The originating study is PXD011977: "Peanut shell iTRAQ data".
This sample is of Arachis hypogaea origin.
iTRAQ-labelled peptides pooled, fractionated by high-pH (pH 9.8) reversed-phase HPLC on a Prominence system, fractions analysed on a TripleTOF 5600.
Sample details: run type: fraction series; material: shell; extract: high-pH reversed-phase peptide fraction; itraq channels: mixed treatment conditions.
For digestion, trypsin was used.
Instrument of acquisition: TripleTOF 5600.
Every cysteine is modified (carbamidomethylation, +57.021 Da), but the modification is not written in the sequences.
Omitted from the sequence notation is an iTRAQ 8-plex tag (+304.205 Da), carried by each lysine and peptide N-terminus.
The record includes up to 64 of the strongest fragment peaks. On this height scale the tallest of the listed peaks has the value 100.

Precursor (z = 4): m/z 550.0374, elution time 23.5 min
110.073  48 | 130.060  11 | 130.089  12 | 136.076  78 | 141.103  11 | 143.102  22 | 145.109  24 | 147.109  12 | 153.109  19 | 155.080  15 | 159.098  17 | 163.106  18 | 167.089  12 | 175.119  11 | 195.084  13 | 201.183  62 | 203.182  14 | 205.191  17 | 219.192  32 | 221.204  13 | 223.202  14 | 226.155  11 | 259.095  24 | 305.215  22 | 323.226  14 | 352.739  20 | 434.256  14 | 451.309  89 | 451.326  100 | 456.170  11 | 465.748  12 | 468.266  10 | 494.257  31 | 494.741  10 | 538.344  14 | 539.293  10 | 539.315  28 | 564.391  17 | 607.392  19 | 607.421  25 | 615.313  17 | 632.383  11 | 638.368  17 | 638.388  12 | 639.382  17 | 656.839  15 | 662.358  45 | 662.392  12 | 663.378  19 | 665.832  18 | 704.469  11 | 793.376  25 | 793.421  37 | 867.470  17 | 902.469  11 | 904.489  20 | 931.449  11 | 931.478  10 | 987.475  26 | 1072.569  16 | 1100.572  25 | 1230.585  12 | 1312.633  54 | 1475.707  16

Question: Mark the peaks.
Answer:
451.326,y1 +K
226.155,y1++
607.421,y3 +GV
704.469,y4 +P
352.739,y4++
434.256,b1 +E
662.358,b3 +ID
793.421,b4 +M
465.748,b5++ +H
987.475,b6 +G
494.257,b6++
1100.572,b7 +L
615.313,b8++ +E
665.832,b9++ +T
1312.633,b9-H2O
656.839,b9-H2O++
1475.707,b10-H2O
155.080,internal PG
110.073,H immonium
136.076,Y immonium
305.215,tag ion

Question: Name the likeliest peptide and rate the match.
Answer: EIDMHGLETYPGVK
Probability correct: 99%
Runners-up: nothing close

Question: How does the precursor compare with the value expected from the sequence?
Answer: Error in ppm: -23.0 (calculated m/z 550.0500).